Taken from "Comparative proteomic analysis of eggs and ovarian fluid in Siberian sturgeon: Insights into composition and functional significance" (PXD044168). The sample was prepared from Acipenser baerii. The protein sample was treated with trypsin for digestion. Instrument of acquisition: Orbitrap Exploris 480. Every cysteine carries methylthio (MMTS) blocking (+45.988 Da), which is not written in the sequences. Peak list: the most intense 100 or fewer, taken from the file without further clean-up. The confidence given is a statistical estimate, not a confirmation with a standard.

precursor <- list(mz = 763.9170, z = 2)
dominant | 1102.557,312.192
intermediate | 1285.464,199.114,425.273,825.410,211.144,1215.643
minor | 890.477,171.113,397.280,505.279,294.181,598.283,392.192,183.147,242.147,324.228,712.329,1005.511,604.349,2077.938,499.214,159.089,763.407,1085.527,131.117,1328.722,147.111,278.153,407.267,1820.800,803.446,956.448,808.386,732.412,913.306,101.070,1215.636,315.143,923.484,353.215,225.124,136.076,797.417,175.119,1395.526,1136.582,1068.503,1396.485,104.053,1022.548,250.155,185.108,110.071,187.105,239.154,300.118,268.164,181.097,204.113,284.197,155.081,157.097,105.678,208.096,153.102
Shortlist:
1. TPLLPDSAQVNIMK (50%)
2. TPILPDSAQVNIMK (50%)
The I/L forms fit the peaks equally well.
Observed mass: 1525.819 Da
Fragment assignments (first sequence):
  101.07 Imm-Q
  104.05 Imm-M
  147.11 y1
  171.11 a2
  181.10 b2-H2O
  211.14 internal-PL
  278.15 y2
  284.20 a3
  294.18 b3-H2O
  300.12 internal-PDS
  312.19 b3
  324.23 internal-PLL
  397.28 a4
  407.27 b4-H2O
  425.27 b4
  499.21 internal-PDSAQ
  505.28 y4
  598.28 internal-PDSAQV
  604.35 y5
  732.41 y6
  803.45 y7
  890.48 y8
  923.48 b9
  1005.51 y9
  1022.55 b10
  1085.53 y10-NH3
  1102.56 y10
  1136.58 b11
  1215.64 y11
  1328.72 y12